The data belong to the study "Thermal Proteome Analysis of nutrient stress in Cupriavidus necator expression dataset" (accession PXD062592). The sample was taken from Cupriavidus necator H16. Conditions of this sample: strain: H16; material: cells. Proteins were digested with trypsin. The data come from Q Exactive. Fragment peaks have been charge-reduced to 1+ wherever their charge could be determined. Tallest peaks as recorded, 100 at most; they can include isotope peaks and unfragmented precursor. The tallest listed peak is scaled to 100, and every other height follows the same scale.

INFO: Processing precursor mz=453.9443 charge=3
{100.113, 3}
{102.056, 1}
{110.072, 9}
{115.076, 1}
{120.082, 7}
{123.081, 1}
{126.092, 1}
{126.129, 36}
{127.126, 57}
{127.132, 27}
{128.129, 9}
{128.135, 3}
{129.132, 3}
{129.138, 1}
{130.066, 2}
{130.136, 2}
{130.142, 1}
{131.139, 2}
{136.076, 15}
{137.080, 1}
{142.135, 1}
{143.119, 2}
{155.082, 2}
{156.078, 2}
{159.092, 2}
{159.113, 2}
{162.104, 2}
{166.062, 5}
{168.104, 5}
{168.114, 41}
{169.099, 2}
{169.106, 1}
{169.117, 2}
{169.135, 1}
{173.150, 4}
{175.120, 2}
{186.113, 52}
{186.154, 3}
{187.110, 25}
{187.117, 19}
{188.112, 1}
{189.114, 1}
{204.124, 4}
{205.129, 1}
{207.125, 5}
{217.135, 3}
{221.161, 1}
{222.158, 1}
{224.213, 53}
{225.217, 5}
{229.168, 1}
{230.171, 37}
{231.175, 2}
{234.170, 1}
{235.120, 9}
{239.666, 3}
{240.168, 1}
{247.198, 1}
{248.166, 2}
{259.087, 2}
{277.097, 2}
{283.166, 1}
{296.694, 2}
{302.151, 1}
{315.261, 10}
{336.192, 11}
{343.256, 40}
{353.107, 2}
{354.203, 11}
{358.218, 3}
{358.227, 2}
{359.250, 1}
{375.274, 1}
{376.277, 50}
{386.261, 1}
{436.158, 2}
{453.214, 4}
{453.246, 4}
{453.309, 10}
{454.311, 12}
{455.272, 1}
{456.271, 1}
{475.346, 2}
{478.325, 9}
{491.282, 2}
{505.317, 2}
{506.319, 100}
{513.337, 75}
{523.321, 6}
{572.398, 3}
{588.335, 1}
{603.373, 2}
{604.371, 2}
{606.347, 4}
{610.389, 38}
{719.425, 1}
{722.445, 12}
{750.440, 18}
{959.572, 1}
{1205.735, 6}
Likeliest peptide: [+229.1629]-LYPFPHK[+229.1629]
How sure: 99%
Next best: n/a
PTMs: a TMT 6/10/11-plex tag on the N-terminus and a TMT 6/10/11-plex tag on K7; Elemental formula: C62[13C]8H104N12[15N]2O13; Theoretical neutral mass: 1358.8116 Da; Share of listed intensity explained: 61%; Cleavage: one end was not made by the enzyme
Interpreted peaks: immonium H (110.07); immonium F (120.08); reporter ion (126.13); reporter ion (127.13); reporter ion (127.13); reporter ion (128.13); reporter ion (128.14); reporter ion (129.13); reporter ion (129.14); reporter ion (130.14); reporter ion (130.14); reporter ion (131.14); immonium Y (136.08); immonium Y iso1 (137.08); int(PH-CO) (207.13); tag ion (230.17); tag ion iso1 (231.18); int(PH) (235.12); a1+ (315.26); b1+ (343.26); y1-NH3+ (359.25); y1+ (376.28); a2+ (478.33); b2+ (506.32); y2+ (513.34); b3+ (603.37); y3+ (610.39); a4+ (722.45); b4+ (750.44)